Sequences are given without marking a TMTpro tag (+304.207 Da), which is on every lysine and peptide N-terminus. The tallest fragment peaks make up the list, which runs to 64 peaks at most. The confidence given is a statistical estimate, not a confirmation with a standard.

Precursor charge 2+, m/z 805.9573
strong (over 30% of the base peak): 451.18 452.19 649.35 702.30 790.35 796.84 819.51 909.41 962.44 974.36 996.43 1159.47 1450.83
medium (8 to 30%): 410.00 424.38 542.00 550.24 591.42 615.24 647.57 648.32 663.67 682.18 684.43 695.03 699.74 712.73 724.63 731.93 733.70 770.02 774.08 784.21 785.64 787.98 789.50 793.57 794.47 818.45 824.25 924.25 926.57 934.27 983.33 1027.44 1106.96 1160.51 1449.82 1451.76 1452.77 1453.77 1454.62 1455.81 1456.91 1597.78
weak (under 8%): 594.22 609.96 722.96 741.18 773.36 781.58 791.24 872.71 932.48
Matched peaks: y1 at 451.18, y3 at 649.35, y5 at 909.41, y6 at 996.43, y7 at 1159.47, b2 at 615.24, b3 at 702.30, b5 at 962.44, b7 at 1160.51, precursor-H2O²⁺ at 796.84
Assignment: FYSPYPTK
Assignment confidence: 98%
Theoretical neutral mass: 1609.9001 Da
Precursor mass error: -0.0 ppm
Cleavages seen: 5 of 7
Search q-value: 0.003
Protein: Dolichyl-diphosphooligosaccharide--protein glycosyltransferase subunit 1 (RPN1, P04843)
Position in protein: 162-169
Order not shown by the fragments: P4-Y5, P6-T7

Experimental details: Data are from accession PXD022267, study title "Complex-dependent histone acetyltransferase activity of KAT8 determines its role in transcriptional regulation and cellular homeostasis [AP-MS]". Source species: Homo sapiens. Sample details: strain: THP-1; material: cells, anti-FLAG immunoprecipitate; treatment: anti-FLAG pull-down; mixed bait: parental, FLAG-KANSL2, FLAG-KANSL3, FLAG-KAT8. enzyme=trypsin. Fragmentation: CID; instrument: Orbitrap Fusion Lumos. Expect fragment mass errors of up to 0.5 m/z.